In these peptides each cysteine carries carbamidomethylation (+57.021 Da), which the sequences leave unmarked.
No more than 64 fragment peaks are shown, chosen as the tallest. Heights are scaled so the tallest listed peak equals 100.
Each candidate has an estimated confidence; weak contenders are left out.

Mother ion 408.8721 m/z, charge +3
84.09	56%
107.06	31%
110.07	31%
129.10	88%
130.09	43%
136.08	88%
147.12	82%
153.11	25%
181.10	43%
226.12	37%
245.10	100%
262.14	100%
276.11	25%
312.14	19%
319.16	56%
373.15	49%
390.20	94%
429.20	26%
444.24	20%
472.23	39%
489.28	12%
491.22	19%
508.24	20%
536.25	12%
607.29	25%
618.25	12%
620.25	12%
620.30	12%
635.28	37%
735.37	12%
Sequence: VPM(+15.99)QYTVAGDK [99%]
Elemental formula: C53H85N13O18S | Theoretical neutral mass: 1223.5856 Da | Matched intensity: 45% | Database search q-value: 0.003 | From protein: Polyisoprenoid-binding protein (F7218_01010, A0A0L0QDQ7) | Protein positions: 127-137 | Protein's organism: Helicobacter pylori | Stretches of unproven order: V1-Q4, T6-V7, D10-K11
Annotation:
m/z 262.14: y2
m/z 319.16: y3
m/z 390.20: y4
m/z 472.23: b4
m/z 635.28: b5
m/z 129.10: y1-H2O
m/z 130.09: y1-NH3
m/z 735.37: y7-H2O
m/z 618.25: b5-NH3
m/z 607.29: a5
m/z 373.15: internal PM(+15.99)Q

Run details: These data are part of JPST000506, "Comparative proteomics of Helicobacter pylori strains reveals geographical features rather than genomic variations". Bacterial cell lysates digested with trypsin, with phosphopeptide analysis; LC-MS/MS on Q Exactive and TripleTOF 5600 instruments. The protease here was trypsin.